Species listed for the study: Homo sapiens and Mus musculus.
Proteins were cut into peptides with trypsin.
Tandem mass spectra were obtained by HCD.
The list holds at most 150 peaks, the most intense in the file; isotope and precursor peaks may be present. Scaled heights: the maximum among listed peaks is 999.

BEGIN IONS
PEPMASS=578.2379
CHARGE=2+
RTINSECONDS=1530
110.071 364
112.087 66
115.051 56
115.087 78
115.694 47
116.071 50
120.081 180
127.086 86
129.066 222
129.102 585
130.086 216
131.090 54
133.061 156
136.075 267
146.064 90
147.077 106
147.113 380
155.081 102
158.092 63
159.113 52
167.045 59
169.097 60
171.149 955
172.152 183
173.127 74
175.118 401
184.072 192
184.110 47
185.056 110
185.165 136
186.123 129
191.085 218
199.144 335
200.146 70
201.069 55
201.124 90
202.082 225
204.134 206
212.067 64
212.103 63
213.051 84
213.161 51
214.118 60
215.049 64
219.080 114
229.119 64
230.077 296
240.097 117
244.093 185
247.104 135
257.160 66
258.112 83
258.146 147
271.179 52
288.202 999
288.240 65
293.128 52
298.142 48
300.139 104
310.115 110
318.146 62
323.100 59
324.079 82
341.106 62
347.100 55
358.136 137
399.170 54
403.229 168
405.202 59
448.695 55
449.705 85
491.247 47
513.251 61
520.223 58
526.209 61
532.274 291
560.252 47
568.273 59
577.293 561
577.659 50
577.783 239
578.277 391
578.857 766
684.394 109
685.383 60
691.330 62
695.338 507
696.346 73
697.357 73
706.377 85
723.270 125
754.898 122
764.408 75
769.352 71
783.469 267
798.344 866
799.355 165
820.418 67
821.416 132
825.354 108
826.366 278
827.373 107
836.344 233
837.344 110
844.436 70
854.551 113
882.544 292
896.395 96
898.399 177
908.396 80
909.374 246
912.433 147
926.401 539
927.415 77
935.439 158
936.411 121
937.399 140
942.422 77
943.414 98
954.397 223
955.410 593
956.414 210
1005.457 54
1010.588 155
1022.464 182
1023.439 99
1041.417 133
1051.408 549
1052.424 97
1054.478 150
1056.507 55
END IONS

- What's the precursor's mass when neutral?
  The value is 1154.461 Da, the product of (m/z − 1.00728) and 2.

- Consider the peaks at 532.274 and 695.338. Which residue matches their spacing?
  The gap is 163.064, which matches tyrosine (Y), residue mass 163.063.

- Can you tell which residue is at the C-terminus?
  Arginine (R)

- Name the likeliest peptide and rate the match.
  NDQCYEDIR [firm, 99%]

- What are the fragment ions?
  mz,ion
112.087,imm R-NH3
136.075,imm Y
158.092,y1-NH3
175.118,y1
202.082,a2
212.067,b2-H2O
213.051,b2-NH3
230.077,b2
271.179,y2-NH3
288.202,y2
341.106,b3-NH3
347.100,DQC internal
358.136,b3
403.229,y3
532.274,y4
695.338,y5
696.346,y5 M+1
798.344,y6
908.396,y7-H2O
909.374,y7-NH3
926.401,y7
1041.417,y8

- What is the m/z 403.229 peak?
  The signal at m/z 403.229 is annotated y3: the last 3 residues (DIR), charge 1+.

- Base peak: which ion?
  m/z 288.202 is labelled y2, which refers to the last 2 residues (IR), charge 1+.

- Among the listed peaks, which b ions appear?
  b2 and b3.

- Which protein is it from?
  Coronin-1B (CORO1B, Q9BR76, Homo sapiens), residues 22 to 30 (other genes whose proteins hold it: 1).